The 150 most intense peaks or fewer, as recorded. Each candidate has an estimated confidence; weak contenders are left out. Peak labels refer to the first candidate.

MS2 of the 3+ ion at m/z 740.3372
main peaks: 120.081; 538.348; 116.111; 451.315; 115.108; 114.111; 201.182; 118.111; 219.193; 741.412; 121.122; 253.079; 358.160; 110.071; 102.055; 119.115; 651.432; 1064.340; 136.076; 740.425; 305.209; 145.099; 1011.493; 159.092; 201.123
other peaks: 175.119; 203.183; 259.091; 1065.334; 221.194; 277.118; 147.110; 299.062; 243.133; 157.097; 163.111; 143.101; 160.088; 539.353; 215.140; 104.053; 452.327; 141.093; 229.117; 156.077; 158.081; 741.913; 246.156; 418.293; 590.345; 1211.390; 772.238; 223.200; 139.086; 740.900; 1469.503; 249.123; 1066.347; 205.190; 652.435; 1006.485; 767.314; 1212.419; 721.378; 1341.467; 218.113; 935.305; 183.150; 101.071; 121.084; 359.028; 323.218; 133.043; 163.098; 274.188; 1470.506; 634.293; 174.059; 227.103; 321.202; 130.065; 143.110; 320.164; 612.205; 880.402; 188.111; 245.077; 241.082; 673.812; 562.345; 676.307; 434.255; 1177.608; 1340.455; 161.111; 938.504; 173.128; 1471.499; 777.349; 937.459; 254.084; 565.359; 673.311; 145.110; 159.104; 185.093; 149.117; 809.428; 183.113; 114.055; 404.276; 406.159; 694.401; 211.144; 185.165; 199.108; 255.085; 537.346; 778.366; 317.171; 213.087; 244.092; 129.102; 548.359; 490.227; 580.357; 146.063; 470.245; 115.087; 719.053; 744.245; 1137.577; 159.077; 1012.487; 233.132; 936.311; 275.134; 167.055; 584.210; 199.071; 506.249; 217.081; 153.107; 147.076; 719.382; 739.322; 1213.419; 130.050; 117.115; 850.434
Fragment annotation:
  451.315 y1
  538.348 y2
  651.432 y3
  174.059 b1
  612.205 b5
  772.238 b6
  935.305 b7
  1064.340 b8
  1340.455 b10
  1469.503 b11
  146.063 a1
  584.210 a5
  744.245 a6
  358.160 int. EEV
  406.159 int. EFE
  102.055 Imm-E
  104.053 Imm-M
  110.071 Imm-H
  133.043 Imm-C(cam)
  136.076 Imm-Y
  114.111 reporter
  115.108 reporter
  116.111 reporter
  117.115 reporter
  118.111 reporter
  119.115 reporter
  121.122 reporter
  539.353 y2 isotope
  652.435 y3 isotope
  936.311 b7 isotope
  1341.467 b10 isotope
  1470.506 b11 isotope
  1471.499 b11 2nd isotope
Shortlist:
* [+42.0106]-MEDGHC[+57.0215]YEFEEVLSK[+304.2054] (99%)
PTMs: acetylation on the N-terminus, carbamidomethylation on C6 and an iTRAQ 8-plex tag on K15
Chemical formula: C89[13C]7H143N22[15N]O33S2
Calculated monoisotopic mass: 2217.9865 Da
Precursor mass error: +1.5 ppm

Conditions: Derived from Penaeus vannamei. Experimental condition: material: hepatopancreas; treatment: white spot syndrome virus infection; time: 12 h post infection. The proteins had been digested by trypsin. Spectra from Q Exactive HF.